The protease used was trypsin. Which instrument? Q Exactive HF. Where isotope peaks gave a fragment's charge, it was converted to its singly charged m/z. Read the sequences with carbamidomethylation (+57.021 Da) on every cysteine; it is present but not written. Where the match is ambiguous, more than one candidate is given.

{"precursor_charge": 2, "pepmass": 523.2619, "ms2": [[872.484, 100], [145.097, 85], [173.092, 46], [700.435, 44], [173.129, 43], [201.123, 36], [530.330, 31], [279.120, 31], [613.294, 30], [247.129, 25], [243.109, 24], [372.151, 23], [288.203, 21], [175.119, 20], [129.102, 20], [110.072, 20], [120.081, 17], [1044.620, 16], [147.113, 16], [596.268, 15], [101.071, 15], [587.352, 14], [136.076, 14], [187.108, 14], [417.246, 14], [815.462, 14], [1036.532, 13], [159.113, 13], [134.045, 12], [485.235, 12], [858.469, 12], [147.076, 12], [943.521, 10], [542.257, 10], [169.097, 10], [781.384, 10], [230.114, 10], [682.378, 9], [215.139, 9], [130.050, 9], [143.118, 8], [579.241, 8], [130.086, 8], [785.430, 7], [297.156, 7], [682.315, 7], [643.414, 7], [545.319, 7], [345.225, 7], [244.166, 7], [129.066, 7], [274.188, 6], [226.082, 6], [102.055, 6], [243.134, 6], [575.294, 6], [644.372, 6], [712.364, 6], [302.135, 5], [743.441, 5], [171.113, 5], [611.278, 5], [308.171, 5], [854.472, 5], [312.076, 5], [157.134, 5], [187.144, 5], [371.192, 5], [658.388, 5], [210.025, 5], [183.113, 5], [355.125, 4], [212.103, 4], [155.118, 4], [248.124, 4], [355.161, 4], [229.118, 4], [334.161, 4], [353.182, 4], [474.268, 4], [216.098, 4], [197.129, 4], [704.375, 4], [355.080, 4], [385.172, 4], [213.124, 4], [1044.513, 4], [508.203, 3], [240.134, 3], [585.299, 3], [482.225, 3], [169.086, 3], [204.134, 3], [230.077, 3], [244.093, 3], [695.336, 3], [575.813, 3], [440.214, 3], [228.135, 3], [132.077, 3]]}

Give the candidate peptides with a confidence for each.
  NQELGAVSLD (almost certain)

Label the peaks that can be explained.
101.071 → imm(Q)
102.055 → imm(E)
134.045 → y1
226.082 → b2-NH3
229.118 → y2-H2O
243.109 → b2
247.129 → y2
334.161 → y3
355.125 → b3-NH3
372.151 → b3
485.235 → b4
542.257 → b5
585.299 → a6
596.268 → b6-NH3
613.294 → b6
695.336 → b7-NH3
712.364 → b7
781.384 → b8-H2O

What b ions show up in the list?
b2, b3, b4, b5, b6 and b7.

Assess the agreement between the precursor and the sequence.
The m/z calculates to 523.2617, so the error is +0.5 ppm.

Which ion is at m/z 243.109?
The annotation at m/z 243.109 is b2, which stands for the first 2 residues (NQ), charge 1+.